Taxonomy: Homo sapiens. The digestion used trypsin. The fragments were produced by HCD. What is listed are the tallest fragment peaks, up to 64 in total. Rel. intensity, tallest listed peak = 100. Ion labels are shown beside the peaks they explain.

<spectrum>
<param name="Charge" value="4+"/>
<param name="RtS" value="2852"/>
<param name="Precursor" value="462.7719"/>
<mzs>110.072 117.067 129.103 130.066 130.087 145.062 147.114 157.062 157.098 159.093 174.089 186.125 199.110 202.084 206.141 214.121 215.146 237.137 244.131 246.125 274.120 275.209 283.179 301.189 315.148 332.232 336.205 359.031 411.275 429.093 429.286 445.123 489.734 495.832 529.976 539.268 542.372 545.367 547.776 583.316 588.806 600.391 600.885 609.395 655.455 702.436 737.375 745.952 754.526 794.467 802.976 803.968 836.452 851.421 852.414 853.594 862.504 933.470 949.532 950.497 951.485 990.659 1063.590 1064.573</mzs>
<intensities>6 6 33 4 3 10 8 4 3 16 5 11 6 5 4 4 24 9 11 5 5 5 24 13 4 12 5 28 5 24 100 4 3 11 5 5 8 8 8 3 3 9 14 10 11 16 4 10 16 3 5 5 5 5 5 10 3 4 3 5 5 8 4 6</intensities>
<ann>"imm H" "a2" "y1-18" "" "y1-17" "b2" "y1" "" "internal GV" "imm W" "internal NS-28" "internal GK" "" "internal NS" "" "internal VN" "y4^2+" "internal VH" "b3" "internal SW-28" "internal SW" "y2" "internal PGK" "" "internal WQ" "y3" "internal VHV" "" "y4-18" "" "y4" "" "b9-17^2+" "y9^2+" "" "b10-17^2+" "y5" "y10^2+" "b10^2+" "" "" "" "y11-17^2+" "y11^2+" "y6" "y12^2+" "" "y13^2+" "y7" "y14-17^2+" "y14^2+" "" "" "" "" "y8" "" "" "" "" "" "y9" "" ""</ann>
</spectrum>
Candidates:
- SGVNSWQVHVVLLPGKK: confident, 99%
Monoisotopic mass: 1847.0418 Da | Intensity explained: 74% | Source protein: Synaptotagmin-16 (SYT16, Q17RD7) | Location: 383-399 | Order not shown by the fragments: S1-G2